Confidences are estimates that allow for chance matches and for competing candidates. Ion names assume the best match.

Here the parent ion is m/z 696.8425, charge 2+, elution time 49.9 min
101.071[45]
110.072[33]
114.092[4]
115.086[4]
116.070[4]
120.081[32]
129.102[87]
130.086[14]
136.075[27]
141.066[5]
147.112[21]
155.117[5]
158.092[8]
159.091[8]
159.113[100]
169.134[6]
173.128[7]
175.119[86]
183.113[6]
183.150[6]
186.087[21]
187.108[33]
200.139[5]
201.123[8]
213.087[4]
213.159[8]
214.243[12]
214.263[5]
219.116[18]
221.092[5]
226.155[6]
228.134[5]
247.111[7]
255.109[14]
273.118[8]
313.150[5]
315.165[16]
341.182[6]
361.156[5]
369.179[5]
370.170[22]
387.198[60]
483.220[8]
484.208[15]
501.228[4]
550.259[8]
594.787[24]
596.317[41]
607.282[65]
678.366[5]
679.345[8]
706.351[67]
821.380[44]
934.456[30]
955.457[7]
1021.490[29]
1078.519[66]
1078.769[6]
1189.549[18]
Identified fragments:
ion	m/z
y(1)+ +R	175.119
y(3)+ +PD	387.198
y(4)+ +Y	550.259
y(5)+ +G	607.282
y(6)+ +V	706.351
y(7)+ +D	821.380
y(8)+ +L	934.456
y(9)+ +S	1021.490
y(10)+ +G	1078.519
b(2)+ +SV	187.108
b(3)+ +Q	315.165
y(1)-NH3+	158.092
y(2)-NH3+	273.118
y(3)-NH3+	370.170
y(11)-NH3+	1189.549
y(11)-H2O++	594.787
a(2)+	159.113
int(SL-CO)	173.128
int(SL-H2O)	183.113
int(QG)	186.087
int(VQ-CO)	200.139
int(SL)	201.123
int(PD)	213.087
int(GY)	221.092
int(VQ)	228.134
immonium Q	101.071
immonium Y	136.075
Call: SVQGSLDVGYPDR
Certainty: confident, 99%
Competing matches: -
Mods: none
Calculated monoisotopic mass: 1391.6681 Da
Precursor error: +1.7 ppm
Matched intensity: 66%
Source protein: Vitellogenin domain-containing protein (DPMN_085284, A0A9D3YGL5)
Residues: 1521-1533
Organism: Dreissena polymorpha
Observed mass: 1391.670 Da
Residues whose order the peaks leave open: S1-V2, P11-D12

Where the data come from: This sample is of Dreissena polymorpha origin. Cleaved with trypsin. Tandem mass spectra were obtained on Q Exactive HF.